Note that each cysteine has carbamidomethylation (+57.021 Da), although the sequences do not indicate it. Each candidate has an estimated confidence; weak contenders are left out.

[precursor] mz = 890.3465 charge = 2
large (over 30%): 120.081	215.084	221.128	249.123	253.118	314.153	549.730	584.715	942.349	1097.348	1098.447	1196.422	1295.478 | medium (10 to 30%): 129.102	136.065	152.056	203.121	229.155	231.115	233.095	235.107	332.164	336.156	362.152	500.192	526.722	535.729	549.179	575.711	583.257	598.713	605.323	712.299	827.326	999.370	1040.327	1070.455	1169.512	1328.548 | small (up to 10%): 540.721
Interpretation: AGDRNS[+79.9663]EDDGVVMTFS
ID confidence: almost certain
Theoretical neutral mass: 1778.6819 Da; Share of listed intensity explained: 77%; Taxon: Homo sapiens; Observed mass: 1778.678 Da; Residues whose order the peaks leave open: A1-D9, M13-T14, F15-S16
Peak labels: [(253.12, "y2"), (1040.33, "b9"), (1097.35, "b10"), (549.18, "b10++"), (1196.42, "b11"), (598.71, "b11++"), (1295.48, "b12"), (235.11, "y2-H2O"), (336.16, "y3-H2O"), (583.26, "b6-H3PO4"), (712.30, "b7-H3PO4"), (827.33, "b8-H3PO4"), (942.35, "b9-H3PO4"), (999.37, "b10-H3PO4"), (500.19, "b10-H3PO4++"), (1098.45, "b11-H3PO4"), (549.73, "b11-H3PO4++"), (1328.55, "b13-H3PO4"), (203.12, "internal-VM-CO"), (215.08, "internal-MT-H2O"), (221.13, "internal-TF-CO"), (231.12, "internal-VM"), (233.10, "internal-MT"), (249.12, "internal-TF"), (314.15, "internal-VMT-H2O"), (332.16, "internal-VMT"), (120.08, "imm. F")]

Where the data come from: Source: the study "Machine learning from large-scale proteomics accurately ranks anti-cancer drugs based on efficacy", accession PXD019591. The biological material was derived from Homo sapiens. Digested with trypsin. Acquired on Q Exactive Plus.